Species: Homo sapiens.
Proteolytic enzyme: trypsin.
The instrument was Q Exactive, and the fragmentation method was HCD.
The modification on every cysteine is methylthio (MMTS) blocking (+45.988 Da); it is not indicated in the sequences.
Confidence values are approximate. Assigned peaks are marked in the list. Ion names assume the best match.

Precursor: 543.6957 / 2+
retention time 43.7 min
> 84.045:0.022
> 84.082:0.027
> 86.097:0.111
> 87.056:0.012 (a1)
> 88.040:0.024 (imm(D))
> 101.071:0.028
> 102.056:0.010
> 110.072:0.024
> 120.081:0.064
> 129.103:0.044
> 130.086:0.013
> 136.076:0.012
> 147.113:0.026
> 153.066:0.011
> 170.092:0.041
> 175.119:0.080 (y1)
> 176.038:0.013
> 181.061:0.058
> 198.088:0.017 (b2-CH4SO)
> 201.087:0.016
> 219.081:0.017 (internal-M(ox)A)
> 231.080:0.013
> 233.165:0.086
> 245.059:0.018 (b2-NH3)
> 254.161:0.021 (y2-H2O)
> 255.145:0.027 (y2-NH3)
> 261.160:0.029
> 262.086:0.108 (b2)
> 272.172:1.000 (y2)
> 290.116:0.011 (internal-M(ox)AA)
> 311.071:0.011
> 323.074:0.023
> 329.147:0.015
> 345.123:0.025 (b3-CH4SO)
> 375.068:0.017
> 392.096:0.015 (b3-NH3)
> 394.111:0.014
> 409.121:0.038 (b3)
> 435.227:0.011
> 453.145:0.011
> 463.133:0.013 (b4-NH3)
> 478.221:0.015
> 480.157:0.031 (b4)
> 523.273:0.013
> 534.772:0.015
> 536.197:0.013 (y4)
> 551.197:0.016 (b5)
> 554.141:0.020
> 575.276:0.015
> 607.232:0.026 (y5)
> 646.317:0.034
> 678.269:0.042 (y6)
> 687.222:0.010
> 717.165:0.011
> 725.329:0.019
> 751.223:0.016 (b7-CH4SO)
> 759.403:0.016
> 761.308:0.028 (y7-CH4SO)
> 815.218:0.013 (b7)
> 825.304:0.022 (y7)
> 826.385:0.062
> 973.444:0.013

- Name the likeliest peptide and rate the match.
  1) NM(ox)M(ox)AACDPR [confident, 99%]

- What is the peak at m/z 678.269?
  The peak at m/z 678.269 is assigned to y6, which represents the last 6 residues (AACDPR), charge 1+.

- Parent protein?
  Tubulin beta-3 chain (TUBB3, Q13509), residues 298 to 306 (not unique: other genes encoding it, 8).

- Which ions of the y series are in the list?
  y1, y2, y4, y5, y6 and y7.